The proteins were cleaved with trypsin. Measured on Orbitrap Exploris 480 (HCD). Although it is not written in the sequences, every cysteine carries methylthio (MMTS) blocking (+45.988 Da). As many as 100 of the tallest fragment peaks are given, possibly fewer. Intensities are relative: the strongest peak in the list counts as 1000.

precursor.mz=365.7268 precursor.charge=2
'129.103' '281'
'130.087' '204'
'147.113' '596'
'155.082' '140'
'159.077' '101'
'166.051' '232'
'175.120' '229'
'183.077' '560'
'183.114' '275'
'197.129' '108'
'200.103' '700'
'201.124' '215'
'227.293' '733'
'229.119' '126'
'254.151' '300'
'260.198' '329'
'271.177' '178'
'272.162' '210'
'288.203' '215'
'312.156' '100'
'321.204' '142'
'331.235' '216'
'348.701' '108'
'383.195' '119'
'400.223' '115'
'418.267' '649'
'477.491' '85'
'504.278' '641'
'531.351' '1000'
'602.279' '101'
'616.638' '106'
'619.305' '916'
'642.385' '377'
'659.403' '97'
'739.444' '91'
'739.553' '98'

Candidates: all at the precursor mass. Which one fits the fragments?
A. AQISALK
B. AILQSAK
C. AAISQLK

Answer: A

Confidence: confident
Assigned peaks: 531.351 y5 | 200.103 b2 | 418.267 y4 | 147.113 y1 | 183.077 b2-NH3 | 642.385 y6-NH3 | 260.198 y2 | 254.151 int. ISA-H2O | 129.103 y1-H2O | 331.235 y3 | 201.124 y4-NH3^2 | 272.162 int. ISA | 130.087 y1-NH3 | 321.204 y6-H2O^2 | 383.195 b4-NH3 | 400.223 b4 | 159.077 int. SA